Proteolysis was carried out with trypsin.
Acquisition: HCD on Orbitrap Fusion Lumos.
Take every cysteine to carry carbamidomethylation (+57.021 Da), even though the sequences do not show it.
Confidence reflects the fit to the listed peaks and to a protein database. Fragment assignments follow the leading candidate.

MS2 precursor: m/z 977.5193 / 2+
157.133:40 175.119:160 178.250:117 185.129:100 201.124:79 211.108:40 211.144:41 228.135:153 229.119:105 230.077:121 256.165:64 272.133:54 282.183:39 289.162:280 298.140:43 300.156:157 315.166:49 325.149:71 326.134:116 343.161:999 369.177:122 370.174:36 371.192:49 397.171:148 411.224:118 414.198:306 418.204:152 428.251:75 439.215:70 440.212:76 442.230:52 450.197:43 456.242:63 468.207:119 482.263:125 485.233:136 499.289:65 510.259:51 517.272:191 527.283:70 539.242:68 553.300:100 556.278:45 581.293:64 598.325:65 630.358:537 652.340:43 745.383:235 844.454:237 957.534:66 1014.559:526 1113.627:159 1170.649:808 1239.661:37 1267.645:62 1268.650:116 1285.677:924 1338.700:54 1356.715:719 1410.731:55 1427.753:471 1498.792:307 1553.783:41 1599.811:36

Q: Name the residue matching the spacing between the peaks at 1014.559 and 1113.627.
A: For a gap of 99.068, the match is valine (V), with residue mass 99.068.

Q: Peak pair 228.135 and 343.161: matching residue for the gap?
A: The separation is 115.026, consistent with aspartate (D) at residue mass 115.027.

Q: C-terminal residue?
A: R, arginine.

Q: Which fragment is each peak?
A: 175.119 y1; 289.162 y2; 418.204 y3; 517.272 y4; 630.358 y5; 745.383 y6; 844.454 y7; 957.534 y8; 1014.559 y9; 1113.627 y10; 1170.649 y11; 1285.677 y12; 1356.715 y13; 1427.753 y14; 1498.792 y15; 228.135 b2; 343.161 b3; 456.242 b4; 527.283 b5; 598.325 b6; 272.133 y2-NH3; 1268.650 y12-NH3; 1338.700 y13-H2O; 1410.731 y14-NH3; 211.108 b2-NH3; 325.149 b3-H2O; 326.134 b3-NH3; 439.215 b4-NH3; 510.259 b5-NH3; 581.293 b6-NH3; 315.166 a3; 428.251 a4; 499.289 a5; 157.133 internal LA-CO; 185.129 internal LA; 201.124 internal DL-CO; 229.119 internal DL; 230.077 internal ND; 256.165 internal LAA; 300.156 internal DLA; 371.192 internal DLAA; 414.198 internal NDLA

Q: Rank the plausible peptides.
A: LNDLAAAN(deam)GVGIVDIVENR
Reliability: 98%

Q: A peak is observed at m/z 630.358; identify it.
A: The ion at m/z 630.358 is y5, corresponding to the last 5 residues (IVENR), charge 1+.